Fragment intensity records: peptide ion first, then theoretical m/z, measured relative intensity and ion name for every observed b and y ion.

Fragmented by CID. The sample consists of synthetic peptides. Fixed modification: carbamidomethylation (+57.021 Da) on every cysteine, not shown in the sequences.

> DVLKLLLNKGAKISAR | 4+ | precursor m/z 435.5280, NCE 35
215.103	6	b2
223.640	3	y4++
246.156	1	y2
315.526	2	y9+++
333.188	12	y3
351.716	8	y7++
353.221	3	y10+++
390.915	2	y11+++
415.764	4	y8++
428.610	2	y12+++
446.272	4	y4
456.282	1	b4
469.641	4	b13+++
471.308	16	y13+++
472.785	9	y9++
509.003	100	y14+++
529.327	9	y10++
542.026	1	y15+++
569.366	2	b5
585.870	5	y11++
642.411	12	y12++
647.416	7	b12++
682.450	3	b6
702.426	2	y7

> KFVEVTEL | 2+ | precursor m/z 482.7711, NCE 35
261.145	13	y2
276.171	2	b2
352.703	3	b6++
362.192	72	y3
375.239	19	b3
417.224	21	b7++
461.261	19	y4
504.282	19	b4
590.303	18	y5
603.350	100	b5
689.372	3	y6
704.398	43	b6
833.440	99	b7

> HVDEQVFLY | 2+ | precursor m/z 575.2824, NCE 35
182.081	7	y1
295.165	16	y2
354.669	1	b6++
428.203	34	b7++
442.234	12	y3
484.745	100	b8++
541.302	2	y4
609.263	2	b5
708.331	20	b6
855.400	42	b7
968.484	25	b8

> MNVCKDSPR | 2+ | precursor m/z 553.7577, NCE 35
175.119	7	y1
246.091	40	b2
272.172	33	y2
317.146	2	b5++
345.159	20	b3
359.204	95	y3
374.659	4	b6++
381.682	12	y6++
418.175	12	b7++
431.216	55	y7++
466.702	2	b8++
474.231	100	y4
488.237	55	y8++
505.190	14	b4
602.326	38	y5
633.285	10	b5
748.312	82	b6
762.356	96	y6
835.344	12	b7
861.425	43	y7
932.396	3	b8
975.468	10	y8

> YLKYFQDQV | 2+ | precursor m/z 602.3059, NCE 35
246.145	8	y2
277.155	41	b2
361.172	21	y3
405.250	39	b3
422.224	1	b6++
479.737	28	b7++
489.230	40	y4
520.774	6	y8++
543.766	95	b8++
568.313	21	b4
636.299	16	y5
715.381	43	b5
799.362	95	y6
843.440	64	b6
927.457	100	y7
958.467	55	b7
1040.541	5	y8
1086.526	13	b8